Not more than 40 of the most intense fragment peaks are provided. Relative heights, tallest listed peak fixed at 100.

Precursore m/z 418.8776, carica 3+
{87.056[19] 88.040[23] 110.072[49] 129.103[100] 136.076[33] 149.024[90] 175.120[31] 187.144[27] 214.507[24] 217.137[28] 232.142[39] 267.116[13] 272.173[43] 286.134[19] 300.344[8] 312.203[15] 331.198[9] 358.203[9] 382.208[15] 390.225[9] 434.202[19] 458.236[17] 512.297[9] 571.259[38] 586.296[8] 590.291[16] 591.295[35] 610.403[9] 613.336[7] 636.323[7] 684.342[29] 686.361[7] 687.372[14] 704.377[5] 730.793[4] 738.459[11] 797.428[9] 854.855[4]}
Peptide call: NGTGQIIHSDGR (prob. 99%)
Chemical formula: C50H83N19O19 | Mass error: -0.2 ppm | Intensity explained: 32% | Bond coverage: 6 of 11 | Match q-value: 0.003 | Species: Plasmodium falciparum | Stretches of unproven order: N1-Q5, S9-D10
Fragment matches:
{87.056[19](a1) 88.040[23](D immonium) 110.072[49](H immonium) 129.103[100](?) 136.076[33](?) 149.024[90](?) 175.120[31](y1) 187.144[27](?) 214.507[24](?) 217.137[28](?) 232.142[39](y2) 267.116[13](?) 272.173[43](?) 286.134[19](y5²⁺) 300.344[8](?) 312.203[15](?) 331.198[9](?) 358.203[9](?) 382.208[15](?) 390.225[9](?) 434.202[19](y4) 458.236[17](?) 512.297[9](?) 571.259[38](y5) 586.296[8](?) 590.291[16](?) 591.295[35](?) 610.403[9](?) 613.336[7](?) 636.323[7](?) 684.342[29](y6) 686.361[7](?) 687.372[14](?) 704.377[5](?) 730.793[4](?) 738.459[11](?) 797.428[9](y7) 854.855[4](?)}

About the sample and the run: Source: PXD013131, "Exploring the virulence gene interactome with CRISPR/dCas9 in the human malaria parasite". The biological material was derived from Plasmodium falciparum 3D7. Conditions of this sample: strain: 3D7. Digested with trypsin. Precursors were fragmented using HCD; instrument: Q Exactive HF-X.